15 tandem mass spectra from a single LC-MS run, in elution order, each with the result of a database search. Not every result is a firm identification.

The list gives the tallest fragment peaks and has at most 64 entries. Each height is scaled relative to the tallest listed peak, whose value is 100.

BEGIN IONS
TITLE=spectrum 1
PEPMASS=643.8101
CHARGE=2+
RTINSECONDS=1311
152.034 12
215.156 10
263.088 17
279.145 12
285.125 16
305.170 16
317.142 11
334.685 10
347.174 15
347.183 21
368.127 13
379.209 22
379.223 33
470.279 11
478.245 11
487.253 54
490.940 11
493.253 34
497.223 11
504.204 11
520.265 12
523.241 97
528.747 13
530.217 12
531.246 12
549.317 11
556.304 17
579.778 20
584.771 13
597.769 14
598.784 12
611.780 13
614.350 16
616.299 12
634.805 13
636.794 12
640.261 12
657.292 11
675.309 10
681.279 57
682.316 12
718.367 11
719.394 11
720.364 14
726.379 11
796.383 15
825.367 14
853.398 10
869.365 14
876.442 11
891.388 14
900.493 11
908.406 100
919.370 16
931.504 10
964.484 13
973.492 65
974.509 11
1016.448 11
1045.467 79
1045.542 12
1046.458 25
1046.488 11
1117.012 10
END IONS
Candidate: [Carbamidomethyl]-AIHNIC[Carbamidomethyl]SVC[Carbamidomethyl]R
Match probability: 0.85
Alternatives: -
PTMs: carbamidomethylation on the N-terminus, carbamidomethylation on C6 and carbamidomethylation on C9
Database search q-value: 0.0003
Organism: Homo sapiens
Order taken from the database: C6-S7, V8-R10
Peak identities:
b3	379.21
b4	493.25
y8++	523.24
y9++	579.78
p-H2O++	634.81
y5	681.28
b7	853.40
y7-NH3	891.39
y7	908.41
y8	1045.47

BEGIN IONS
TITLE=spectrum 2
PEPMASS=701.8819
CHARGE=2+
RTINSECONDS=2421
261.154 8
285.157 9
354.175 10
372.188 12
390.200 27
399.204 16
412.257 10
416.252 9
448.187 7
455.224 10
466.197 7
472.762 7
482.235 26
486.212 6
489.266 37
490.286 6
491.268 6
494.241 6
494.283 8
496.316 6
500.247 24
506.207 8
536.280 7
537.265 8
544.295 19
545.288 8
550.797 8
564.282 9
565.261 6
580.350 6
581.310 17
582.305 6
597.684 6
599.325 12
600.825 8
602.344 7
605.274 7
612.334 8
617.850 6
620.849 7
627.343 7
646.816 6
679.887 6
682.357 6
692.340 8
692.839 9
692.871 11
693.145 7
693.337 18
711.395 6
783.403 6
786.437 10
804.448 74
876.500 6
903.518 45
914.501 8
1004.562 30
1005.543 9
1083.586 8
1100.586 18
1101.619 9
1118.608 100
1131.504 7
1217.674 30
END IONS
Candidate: [Carbamidomethyl]-AGVNTVTTLVENK
Match probability: 0.75
Alternatives: -
Peak identities:
y2	261.15
b3	285.16
y3-H2O	372.19
y3	390.20
b4	399.20
b5-H2O	482.24
y4	489.27
b5	500.25
y10-H2O++	550.80
b6-H2O	581.31
b6	599.33
y11-NH3++	600.83
y5	602.34
b7-H2O	682.36
p-H2O++	692.87
b8-H2O	783.40
y7-H2O	786.44
y7	804.45
y8	903.52
b9	914.50
y9	1004.56
y10-H2O	1100.59
y10	1118.61
y11	1217.67

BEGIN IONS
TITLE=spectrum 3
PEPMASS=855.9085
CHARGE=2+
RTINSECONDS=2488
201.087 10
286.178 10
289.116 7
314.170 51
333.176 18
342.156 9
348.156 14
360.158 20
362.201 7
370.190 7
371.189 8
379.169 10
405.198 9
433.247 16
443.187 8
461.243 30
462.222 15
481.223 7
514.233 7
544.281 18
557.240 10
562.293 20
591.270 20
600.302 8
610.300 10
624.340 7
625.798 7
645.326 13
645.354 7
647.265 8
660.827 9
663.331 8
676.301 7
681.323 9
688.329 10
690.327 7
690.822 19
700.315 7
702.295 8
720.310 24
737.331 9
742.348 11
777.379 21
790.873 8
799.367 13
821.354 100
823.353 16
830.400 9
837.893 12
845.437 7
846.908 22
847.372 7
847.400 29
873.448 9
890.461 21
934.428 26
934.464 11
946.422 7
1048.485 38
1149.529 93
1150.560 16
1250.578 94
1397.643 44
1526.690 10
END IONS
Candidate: IAEFTTNLTEEEE[Carbamidomethyl]K
Match probability: 0.70
Alternatives: -
Peak identities:
int(AE)	201.09
a3	286.18
b3	314.17
y2	333.18
int(AEF)	348.16
a4	433.25
b4	461.24
y3	462.22
b5-H2O	544.28
b5	562.29
y4	591.27
y10++	625.80
b6-H2O	645.33
b6	663.33
y11-H2O++	690.33
y11-NH3++	690.82
y5-H2O	702.30
y5	720.31
b7	777.38
y13++	799.37
y6	821.35
p-H2O++	846.91
p-NH3++	847.40
b8-NH3	873.45
b8	890.46
y7	934.43
y8	1048.49
y9	1149.53
y10	1250.58
y11	1397.64
y12	1526.69

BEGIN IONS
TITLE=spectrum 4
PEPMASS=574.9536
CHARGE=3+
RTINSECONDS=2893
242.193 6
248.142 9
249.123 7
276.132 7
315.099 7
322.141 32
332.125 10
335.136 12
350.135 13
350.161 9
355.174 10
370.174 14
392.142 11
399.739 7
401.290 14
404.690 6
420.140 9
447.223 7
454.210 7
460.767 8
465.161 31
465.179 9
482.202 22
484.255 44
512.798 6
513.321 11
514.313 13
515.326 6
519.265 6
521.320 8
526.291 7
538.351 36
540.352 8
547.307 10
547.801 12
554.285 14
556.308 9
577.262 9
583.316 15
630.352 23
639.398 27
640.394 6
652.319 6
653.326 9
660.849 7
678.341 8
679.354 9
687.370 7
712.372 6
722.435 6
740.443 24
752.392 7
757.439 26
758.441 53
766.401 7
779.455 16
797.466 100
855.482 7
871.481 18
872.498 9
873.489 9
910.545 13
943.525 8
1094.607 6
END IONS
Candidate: [Carbamidomethyl]-YEDFSNLGTTHLLR
Match probability: 0.70
Alternatives: -
Peak identities:
a2	322.14
b2-H2O	332.13
b2	350.14
y3	401.29
b3	465.16
y9++	512.80
y4-NH3	521.32
y4	538.35
y10-H2O++	547.31
y10-NH3++	547.80
y10++	556.31
y5	639.40
y12++	687.37
y6-H2O	722.44
y6	740.44
y7-H2O	779.46
y7	797.47
y8	910.55
y10-NH3	1094.61

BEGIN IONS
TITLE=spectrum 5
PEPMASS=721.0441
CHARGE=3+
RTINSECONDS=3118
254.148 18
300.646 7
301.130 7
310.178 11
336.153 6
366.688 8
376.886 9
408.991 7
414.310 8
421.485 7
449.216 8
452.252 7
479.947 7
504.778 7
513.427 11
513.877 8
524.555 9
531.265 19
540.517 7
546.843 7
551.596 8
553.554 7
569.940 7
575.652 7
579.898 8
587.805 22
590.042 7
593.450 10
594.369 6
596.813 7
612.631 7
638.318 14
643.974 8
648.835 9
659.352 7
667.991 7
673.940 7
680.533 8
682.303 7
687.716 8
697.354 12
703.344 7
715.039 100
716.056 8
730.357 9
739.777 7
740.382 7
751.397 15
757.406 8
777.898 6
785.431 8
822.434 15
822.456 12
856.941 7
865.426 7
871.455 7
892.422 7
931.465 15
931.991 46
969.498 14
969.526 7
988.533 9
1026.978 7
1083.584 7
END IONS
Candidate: [Carbamidomethyl]-ELYERPPHLFAIADAAYK
Match probability: 0.30
Alternatives: -
Peak identities:
y2	310.18
int(YER)	449.22
y4	452.25
b8-H2O++	531.27
b9-H2O++	587.81
b9++	596.81
y6	638.32
b11-NH3++	697.35
p-H2O+++	715.04
b5-H2O	730.36
y7	751.40
y14++	785.43
y8	822.43
y16++	931.47
y9	969.50

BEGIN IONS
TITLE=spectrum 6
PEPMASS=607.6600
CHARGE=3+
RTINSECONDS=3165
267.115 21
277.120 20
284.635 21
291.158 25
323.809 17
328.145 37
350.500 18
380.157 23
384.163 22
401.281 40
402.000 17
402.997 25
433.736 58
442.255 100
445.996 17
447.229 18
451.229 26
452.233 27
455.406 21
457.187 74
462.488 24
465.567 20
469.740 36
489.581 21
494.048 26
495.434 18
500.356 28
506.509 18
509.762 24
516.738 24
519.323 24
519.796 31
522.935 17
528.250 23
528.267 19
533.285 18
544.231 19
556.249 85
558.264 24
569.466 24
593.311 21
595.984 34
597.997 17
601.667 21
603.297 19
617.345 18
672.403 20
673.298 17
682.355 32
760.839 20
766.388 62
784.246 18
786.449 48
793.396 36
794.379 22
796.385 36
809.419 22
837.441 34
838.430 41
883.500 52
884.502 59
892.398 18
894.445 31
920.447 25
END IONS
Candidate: [Carbamidomethyl]-FDHVPLATPNGDVLIR
Match probability: 0.55
Alternatives: FDH[Carbamidomethyl]VPLATPNGDVLIR (0.15)
Localization is not certain.
Peak identities under the best match:
y3	401.28
y8-NH3++	433.74
y8++	442.26
b3	457.19
b8++	469.74
y4	500.36
b4	556.25
p-H2O+++	601.67
y6	672.40
b6	766.39
y7	786.45
y8	883.50
b8-H2O	920.45

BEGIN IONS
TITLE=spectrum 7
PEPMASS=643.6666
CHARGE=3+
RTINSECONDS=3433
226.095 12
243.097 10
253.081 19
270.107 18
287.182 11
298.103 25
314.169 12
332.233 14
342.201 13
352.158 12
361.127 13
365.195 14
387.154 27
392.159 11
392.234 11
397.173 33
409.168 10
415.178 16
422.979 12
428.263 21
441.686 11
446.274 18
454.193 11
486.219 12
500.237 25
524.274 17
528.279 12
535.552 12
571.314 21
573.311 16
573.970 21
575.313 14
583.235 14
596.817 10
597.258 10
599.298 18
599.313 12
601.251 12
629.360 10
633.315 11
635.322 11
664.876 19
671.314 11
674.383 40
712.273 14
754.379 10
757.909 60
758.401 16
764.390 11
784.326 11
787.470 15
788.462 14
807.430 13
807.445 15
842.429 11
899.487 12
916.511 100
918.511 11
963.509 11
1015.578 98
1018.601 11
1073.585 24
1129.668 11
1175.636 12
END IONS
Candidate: [Carbamidomethyl]-EEVGEEAIVELVENGKK
Match probability: 0.55
Alternatives: EE[Carbamidomethyl]VGEEAIVELVENGKK (0.10); E[Carbamidomethyl]EVGEEAIVELVENGKK (0.10)
Localization is not certain.
Peak identities under the best match:
b2-H2O	298.10
int(EAI)	314.17
y3	332.23
int(IVE)	342.20
int(GEEA)	387.15
b3-H2O	397.17
b3	415.18
y4-H2O	428.26
y4	446.27
b4-H2O	454.19
y5	575.31
b5-H2O	583.24
b5	601.25
y12++	664.88
y6	674.38
b6-H2O	712.27
y14++	757.91
y7	787.47
y15++	807.45
y8-NH3	899.49
y8	916.51
y9	1015.58

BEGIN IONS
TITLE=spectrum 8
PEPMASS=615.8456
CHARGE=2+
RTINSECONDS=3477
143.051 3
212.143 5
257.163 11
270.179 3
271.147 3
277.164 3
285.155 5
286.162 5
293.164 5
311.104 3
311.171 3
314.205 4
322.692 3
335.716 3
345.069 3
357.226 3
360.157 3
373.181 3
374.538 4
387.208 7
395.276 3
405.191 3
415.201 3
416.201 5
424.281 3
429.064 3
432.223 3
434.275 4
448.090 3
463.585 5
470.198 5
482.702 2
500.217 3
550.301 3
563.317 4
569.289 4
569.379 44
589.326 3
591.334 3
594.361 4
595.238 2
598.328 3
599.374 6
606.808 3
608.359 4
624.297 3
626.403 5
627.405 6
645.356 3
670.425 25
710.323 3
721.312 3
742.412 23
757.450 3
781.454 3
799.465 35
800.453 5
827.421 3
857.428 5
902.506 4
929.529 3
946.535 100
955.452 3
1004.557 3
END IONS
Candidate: [Carbamidomethyl]-NLFETPILAR
Match probability: 0.35
Alternatives: -
Peak identities:
a2	257.16
b2	285.16
y6++	335.72
b3-NH3	415.20
b3	432.22
y5	569.38
y6	670.43
y7-H2O	781.45
y7	799.47
y8	946.54

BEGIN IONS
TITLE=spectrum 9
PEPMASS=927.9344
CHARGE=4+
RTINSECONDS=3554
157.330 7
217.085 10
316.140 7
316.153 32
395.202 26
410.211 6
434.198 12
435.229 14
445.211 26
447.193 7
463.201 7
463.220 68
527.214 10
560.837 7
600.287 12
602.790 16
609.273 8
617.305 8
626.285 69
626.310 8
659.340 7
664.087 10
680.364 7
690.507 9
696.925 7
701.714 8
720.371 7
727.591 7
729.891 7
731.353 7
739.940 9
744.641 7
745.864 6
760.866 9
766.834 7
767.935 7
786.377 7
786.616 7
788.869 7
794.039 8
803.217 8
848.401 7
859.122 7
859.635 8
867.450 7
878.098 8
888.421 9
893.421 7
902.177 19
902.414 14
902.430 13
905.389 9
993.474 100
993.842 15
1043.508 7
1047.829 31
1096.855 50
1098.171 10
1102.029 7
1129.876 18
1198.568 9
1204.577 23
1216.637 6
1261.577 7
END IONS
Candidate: SEVFYPGETVVH[Carbamidomethyl]GPGEATAVEWGPNTWMVEYGR
Match probability: 0.25
Alternatives: SEVFYPGE[Carbamidomethyl]TVVHGPGEATAVEWGPNTWMVEYGR (0.05); SEVFYPGETVVHGPGE[Carbamidomethyl]ATAVEWGPNTWMVEYGR (0.05)
Localization is not certain.
Peak identities under the best match:
b2	217.09
b3	316.15
y3	395.20
int(VFY)	410.21
a4	435.23
b4-H2O	445.21
int(YPGE)	447.19
b4	463.22
b5	626.29
b19++	993.47

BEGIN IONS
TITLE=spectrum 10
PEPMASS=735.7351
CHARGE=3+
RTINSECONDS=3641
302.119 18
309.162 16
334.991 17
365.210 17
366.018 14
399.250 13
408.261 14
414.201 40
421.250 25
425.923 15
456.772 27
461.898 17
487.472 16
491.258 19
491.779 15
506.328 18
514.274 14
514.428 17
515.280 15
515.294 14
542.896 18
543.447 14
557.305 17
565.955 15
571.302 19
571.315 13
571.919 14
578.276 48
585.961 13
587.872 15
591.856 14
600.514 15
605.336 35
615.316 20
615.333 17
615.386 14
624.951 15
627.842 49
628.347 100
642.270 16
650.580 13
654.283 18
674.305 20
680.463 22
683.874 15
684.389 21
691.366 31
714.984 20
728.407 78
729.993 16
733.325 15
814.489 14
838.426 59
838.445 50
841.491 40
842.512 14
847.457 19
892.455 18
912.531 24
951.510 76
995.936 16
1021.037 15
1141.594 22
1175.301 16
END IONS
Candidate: [Carbamidomethyl]-RQATTIIADNIIFLSDQTK
Match probability: 0.50
Alternatives: -
Peak identities:
int(IADN)	414.20
b7++	421.25
b8++	456.77
b4	514.27
b10++	571.30
y5	578.28
b5	615.32
b11++	627.84
b12++	684.39
y6	691.37
b6	728.41
y7	838.43
b7	841.49
b8	912.53
y8	951.51
b18-H2O++	1021.04
b10	1141.59

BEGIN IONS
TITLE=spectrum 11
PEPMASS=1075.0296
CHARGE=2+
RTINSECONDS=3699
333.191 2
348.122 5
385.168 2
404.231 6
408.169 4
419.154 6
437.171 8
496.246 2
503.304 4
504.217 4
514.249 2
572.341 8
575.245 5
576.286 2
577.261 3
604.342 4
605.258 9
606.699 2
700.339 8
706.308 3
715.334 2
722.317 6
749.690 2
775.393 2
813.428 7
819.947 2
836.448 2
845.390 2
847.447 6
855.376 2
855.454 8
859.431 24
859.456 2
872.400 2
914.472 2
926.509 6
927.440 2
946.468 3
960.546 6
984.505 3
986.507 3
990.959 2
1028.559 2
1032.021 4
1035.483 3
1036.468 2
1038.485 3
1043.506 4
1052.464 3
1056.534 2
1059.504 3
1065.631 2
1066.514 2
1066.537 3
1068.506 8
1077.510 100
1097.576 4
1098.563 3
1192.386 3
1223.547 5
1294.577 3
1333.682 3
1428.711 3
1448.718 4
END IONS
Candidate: DAAVM[Oxidation]AFGC[Carbamidomethyl]ILEGPEPSQLK
Match probability: 0.85
Alternatives: -
PTMs: oxidation on M5 and carbamidomethylation on C9
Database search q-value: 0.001
Organism: Homo sapiens
Order taken from the database: D1-A3, V4-M5, G8-I10, G13-E15, P16-K20
Peak identities:
b5	504.22
y5	572.34
b6	575.25
b7	722.32
y8	855.45
y17-CH4SO++	914.47
y17++	946.47
y9	984.51
b10	1052.46
p-NH3++	1066.51
y10	1097.58
b12	1294.58

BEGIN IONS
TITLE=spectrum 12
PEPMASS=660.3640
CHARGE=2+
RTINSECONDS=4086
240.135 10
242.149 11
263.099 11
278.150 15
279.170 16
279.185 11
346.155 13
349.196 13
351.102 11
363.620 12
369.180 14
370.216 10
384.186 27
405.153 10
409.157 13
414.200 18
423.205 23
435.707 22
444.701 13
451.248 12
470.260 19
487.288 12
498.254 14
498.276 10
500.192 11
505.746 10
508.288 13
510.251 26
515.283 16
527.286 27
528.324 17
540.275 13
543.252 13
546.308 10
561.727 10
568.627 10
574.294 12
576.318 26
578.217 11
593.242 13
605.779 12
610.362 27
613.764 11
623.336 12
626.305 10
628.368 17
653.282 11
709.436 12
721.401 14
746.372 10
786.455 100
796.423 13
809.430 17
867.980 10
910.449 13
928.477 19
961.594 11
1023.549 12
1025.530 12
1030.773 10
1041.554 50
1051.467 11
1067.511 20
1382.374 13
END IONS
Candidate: QATTIIADNIIF
Match probability: 0.80
Alternatives: -
Peak identities:
y2	279.17
b4-H2O	384.19
int(IADN)	414.20
a5	487.29
b5-NH3	498.25
b5	515.28
b6-H2O	610.36
b6	628.37
b8-H2O	796.42
b9	928.48
b10-H2O	1023.55
b10	1041.55

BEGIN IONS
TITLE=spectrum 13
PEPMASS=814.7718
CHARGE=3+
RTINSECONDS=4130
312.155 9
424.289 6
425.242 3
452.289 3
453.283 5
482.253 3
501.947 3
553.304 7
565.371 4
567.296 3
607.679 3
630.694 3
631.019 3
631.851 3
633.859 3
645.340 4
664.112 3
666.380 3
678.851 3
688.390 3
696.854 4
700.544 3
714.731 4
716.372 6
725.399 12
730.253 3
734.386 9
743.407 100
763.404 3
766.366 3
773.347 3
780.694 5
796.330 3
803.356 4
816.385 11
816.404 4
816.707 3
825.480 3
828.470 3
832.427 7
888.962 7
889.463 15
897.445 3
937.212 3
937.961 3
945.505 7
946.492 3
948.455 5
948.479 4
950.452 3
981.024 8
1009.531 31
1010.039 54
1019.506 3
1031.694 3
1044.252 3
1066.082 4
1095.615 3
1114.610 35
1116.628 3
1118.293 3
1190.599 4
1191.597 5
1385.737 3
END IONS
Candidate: DVPIGAIIC[Carbamidomethyl]ITVGK[Carbamidomethyl]PEDIEAFK
Match probability: 0.25
Alternatives: DVPIGAIIC[Carbamidomethyl]ITVGKPED[Carbamidomethyl]IEAFK (0.05); DVPIGAIIC[Carbamidomethyl]ITVGKPE[Carbamidomethyl]DIEAFK (0.05)
Localization is not certain.
Peak identities under the best match:
b3	312.16
b4	425.24
int(PIGAI)	452.29
b5	482.25
b6	553.30
int(PIGAII)	565.37
y9++	567.30
y11++	645.34
b7	666.38
y13-H2O++	743.41
y14++	832.43
y15++	888.96
y15++ M+1	889.46
y16++	945.51
y8	948.48
y17++	981.02
y18++	1009.53
y18++ M+1	1010.04
y19++	1066.08
y20++	1114.61
y10	1190.60
y10 M+1	1191.60

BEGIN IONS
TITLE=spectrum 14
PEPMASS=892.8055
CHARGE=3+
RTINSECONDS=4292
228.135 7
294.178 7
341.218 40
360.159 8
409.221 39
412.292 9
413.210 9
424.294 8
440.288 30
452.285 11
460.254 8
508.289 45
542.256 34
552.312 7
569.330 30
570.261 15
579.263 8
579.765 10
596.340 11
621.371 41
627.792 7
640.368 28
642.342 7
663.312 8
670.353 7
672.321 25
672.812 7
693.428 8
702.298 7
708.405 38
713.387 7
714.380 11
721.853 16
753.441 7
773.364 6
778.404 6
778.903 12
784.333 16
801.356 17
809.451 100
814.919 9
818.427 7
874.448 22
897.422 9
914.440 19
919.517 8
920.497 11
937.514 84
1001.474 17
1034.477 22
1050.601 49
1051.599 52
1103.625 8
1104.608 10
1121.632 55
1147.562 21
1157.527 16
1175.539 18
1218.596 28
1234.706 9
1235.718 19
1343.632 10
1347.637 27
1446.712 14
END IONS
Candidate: [Carbamidomethyl]-GLGQEC[Carbamidomethyl]VLSSSPAVLALQTSLVFSR
Match probability: 0.35
Alternatives: -
Peak identities:
b2	228.14
y3	409.22
b4	413.21
int(PAVLA)	452.29
y8-H2O++	460.25
y4	508.29
b5	542.26
y10-H2O++	552.31
y5	621.37
b6	702.30
y6	708.41
a7	773.36
b7-NH3	784.33
b7	801.36
y7	809.45
b8-NH3	897.42
b8	914.44
y8-NH3	920.50
y8	937.51
b9	1001.47
y9	1050.60
y9 M+1	1051.60
y10-H2O	1103.63
y10-NH3	1104.61
y10	1121.63
b11-H2O	1157.53
b11	1175.54
y11	1234.71
b13	1343.63

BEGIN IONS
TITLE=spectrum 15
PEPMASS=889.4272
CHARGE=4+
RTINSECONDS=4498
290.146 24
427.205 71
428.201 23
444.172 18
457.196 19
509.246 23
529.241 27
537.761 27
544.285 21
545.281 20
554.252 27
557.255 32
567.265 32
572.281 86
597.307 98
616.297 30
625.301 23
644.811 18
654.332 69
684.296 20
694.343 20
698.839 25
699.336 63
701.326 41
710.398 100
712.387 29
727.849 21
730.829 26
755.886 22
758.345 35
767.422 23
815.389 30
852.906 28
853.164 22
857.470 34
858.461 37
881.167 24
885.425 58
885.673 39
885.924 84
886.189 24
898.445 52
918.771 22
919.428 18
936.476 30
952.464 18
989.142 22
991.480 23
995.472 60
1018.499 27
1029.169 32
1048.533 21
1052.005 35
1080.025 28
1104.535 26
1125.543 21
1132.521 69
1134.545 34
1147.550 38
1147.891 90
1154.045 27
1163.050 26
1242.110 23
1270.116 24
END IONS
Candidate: none found

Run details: The sample derives from Homo sapiens. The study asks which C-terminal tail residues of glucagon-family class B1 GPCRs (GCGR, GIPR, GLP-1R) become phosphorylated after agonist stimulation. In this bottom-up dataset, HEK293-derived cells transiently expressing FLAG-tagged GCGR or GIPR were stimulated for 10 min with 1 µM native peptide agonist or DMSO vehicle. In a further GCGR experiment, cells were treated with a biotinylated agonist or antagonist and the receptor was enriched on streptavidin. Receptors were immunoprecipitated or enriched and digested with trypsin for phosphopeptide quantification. FreeStyle 293-F lysates; anti-FLAG (or streptavidin) enrichment on AssayMap Bravo; reduction, alkylation, trypsin/Lys-C digest; nanoElute C18 80 min gradient on timsTOF Pro, DDA-PASEF and DIA-PASEF; Mascot search and Skyline quantification. The sample: strain: FreeStyle 293-F; material: cells; treatment: glucagon (1-29); dose: 1 µM; time: 10 min. Protease used: trypsin.